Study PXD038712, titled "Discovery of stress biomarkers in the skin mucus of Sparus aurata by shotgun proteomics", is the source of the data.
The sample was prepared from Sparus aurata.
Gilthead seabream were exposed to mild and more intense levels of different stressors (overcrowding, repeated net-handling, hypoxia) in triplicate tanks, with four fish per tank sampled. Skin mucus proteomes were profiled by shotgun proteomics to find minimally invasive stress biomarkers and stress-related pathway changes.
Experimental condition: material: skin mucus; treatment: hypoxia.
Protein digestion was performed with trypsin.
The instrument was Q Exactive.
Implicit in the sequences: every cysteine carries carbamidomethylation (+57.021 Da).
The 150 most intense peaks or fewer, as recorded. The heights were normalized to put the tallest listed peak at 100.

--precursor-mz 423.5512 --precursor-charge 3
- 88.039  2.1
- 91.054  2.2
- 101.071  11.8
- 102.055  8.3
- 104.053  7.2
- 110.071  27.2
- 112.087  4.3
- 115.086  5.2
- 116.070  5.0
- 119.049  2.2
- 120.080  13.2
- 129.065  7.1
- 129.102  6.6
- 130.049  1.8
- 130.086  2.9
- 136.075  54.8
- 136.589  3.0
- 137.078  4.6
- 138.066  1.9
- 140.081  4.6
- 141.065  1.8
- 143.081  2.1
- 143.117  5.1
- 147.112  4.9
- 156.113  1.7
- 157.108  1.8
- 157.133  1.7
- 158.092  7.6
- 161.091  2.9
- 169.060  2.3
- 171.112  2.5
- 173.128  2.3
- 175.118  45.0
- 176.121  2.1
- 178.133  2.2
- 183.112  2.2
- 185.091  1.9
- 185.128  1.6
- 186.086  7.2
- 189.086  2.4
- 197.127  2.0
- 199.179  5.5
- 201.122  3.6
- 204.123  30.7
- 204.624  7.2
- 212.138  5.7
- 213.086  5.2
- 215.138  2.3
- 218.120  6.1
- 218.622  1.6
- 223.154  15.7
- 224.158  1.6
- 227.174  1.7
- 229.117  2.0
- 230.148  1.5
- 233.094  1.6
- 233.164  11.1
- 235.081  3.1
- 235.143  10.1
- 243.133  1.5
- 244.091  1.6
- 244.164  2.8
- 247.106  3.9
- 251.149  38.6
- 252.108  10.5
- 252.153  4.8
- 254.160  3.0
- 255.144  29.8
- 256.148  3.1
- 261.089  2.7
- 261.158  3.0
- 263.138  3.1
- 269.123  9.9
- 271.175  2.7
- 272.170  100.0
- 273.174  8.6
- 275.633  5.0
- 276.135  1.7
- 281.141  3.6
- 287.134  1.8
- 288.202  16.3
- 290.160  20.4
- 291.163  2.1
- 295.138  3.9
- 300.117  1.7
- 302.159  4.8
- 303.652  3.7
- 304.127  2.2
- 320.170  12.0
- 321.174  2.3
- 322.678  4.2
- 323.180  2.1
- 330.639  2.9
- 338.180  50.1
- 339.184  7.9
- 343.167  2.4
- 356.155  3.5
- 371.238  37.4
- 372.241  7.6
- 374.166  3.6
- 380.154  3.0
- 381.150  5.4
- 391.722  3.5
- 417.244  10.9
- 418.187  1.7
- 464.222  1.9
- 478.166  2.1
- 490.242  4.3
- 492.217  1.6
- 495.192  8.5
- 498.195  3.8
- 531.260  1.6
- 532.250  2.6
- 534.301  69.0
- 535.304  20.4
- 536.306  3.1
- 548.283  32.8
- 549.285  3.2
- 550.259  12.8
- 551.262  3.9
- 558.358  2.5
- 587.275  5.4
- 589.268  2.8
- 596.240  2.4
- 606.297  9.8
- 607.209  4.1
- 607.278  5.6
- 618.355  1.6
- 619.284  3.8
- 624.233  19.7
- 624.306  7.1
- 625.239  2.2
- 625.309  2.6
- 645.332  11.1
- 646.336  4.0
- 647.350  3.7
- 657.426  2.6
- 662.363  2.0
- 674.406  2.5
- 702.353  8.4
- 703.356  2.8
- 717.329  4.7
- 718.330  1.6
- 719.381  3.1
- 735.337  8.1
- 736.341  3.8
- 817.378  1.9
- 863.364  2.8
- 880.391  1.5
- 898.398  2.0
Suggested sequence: HLSPDGQYVPR - 99%
PTMs: none | Calculated mass: 1267.6309 Da | Precursor error: +0.7 ppm | Intensity explained: 62% | Neutral mass: 1267.632 Da
Peaks accounted for: 88.039 immonium D, 101.071 immonium Q, 110.071 immonium H, 112.087 immonium R-NH3, 136.075 immonium Y, 136.589 y2 2+, 137.078 immonium Y iso1, 157.108 y1-H2O, 158.092 y1-NH3, 173.128 internal LS-CO, 175.118 y1, 176.121 y1 iso1, 183.112 internal LS-H2O, 185.091 internal SP, 186.086 internal GQ, 197.127 internal VP, 201.122 internal LS, 213.086 internal PD, 218.120 b4 2+, 218.622 b4 2+ iso1, 223.154 a2, 224.158 a2 iso1, 235.143 internal YV-CO, 251.149 b2, 252.153 b2 iso1, 254.160 y2-H2O, 255.144 y2-NH3, 256.148 y2-NH3 iso1, 263.138 internal YV, 272.170 y2, 273.174 y2 iso1, 275.633 b5 2+, 276.135 b5 2+ iso1, 295.138 b6-H2O 2+, 300.117 internal SPD, 320.170 b3-H2O, 321.174 b3-H2O iso1, 338.180 b3, 339.184 b3 iso1, 371.238 y3, 372.241 y3 iso1, 532.250 b5-H2O, 534.301 y4, 535.304 y4 iso1, 536.306 y4 iso2, 550.259 b5, 551.262 b5 iso1, 589.268 b6-H2O, 607.278 b6, 645.332 y5-NH3, 646.336 y5-NH3 iso1, 662.363 y5, 702.353 y6-NH3, 703.356 y6-NH3 iso1, 717.329 b7-H2O, 718.330 b7-H2O iso1, 719.381 y6, 735.337 b7, 736.341 b7 iso1, 817.378 y7-NH3, 880.391 b8-H2O, 898.398 b8
Likely also present: NHENEVMELR/3 at m/z 424.20, with 252.108 b2, 288.202 y2, 381.150 b3, 417.244 y3, 495.192 b4, 548.283 y4, 624.233 b5, 647.350 y5